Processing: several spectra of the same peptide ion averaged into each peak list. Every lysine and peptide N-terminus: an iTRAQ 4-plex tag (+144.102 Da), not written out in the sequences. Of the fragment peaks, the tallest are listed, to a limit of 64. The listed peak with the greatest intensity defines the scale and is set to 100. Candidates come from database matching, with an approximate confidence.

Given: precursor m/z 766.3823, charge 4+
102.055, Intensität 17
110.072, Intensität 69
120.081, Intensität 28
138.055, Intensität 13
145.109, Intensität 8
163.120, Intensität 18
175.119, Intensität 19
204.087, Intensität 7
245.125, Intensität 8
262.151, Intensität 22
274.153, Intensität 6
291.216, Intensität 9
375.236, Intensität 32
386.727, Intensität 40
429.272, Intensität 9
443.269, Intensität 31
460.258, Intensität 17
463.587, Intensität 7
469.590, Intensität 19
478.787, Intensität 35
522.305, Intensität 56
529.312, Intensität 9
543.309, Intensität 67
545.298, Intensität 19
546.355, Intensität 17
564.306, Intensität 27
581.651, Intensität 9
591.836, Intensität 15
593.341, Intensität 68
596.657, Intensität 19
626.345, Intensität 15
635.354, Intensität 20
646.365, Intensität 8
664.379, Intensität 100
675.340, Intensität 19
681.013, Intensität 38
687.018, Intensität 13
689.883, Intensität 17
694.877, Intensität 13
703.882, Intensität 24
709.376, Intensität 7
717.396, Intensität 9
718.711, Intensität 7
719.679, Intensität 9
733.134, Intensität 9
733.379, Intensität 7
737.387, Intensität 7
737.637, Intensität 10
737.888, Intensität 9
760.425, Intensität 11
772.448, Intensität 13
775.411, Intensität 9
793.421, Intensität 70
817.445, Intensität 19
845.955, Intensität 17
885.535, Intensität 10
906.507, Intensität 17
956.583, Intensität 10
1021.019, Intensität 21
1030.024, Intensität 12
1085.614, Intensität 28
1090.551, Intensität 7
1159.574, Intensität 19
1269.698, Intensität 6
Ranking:
1. EKPELAEPSHLNGPSS[Phospho]DLEAAFLSR (0.75)
2. EKPELAEPSHLNGPS[Phospho]SDLEAAFLSR (0.20)
The site of the modification is ambiguous.
Taxon: Mus musculus
Peak labels (top candidate):
- y6, 664.379
- y7, 793.421
- immonium H, 110.072
- y5, 593.341
- b7²⁺, 543.309
- y4, 522.305
- b4²⁺, 386.727
- b6²⁺, 478.787
- y3, 375.236
- b5²⁺, 443.269
- b7, 1085.614
- immonium F, 120.081
- b13³⁺, 564.306
- b10²⁺, 703.882
- y2, 262.151
- b9²⁺, 635.354
- b14³⁺, 596.657
- b12³⁺, 545.298
- y1, 175.119
- b10³⁺, 469.590
- b12²⁺, 817.445
- y8, 906.507
- immonium E, 102.055
- b2, 546.355
- b13²⁺, 845.955
- b8²⁺, 591.836
- b9-H2O²⁺, 626.345
- b10-H2O²⁺, 694.877
- b4, 772.448
- b17-H3PO4²⁺, 1030.024
- b11²⁺, 760.425
- b5, 885.535
- b17³⁺, 719.679
- y7-H2O, 775.411
- tag ion, 145.109
- y2-NH3, 245.125
- y6-H2O, 646.365
- y10-H3PO4, 1090.551
- b9, 1269.698
- b1, 274.153

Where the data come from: Species: Mus musculus. The peptide ions were fragmented by HCD.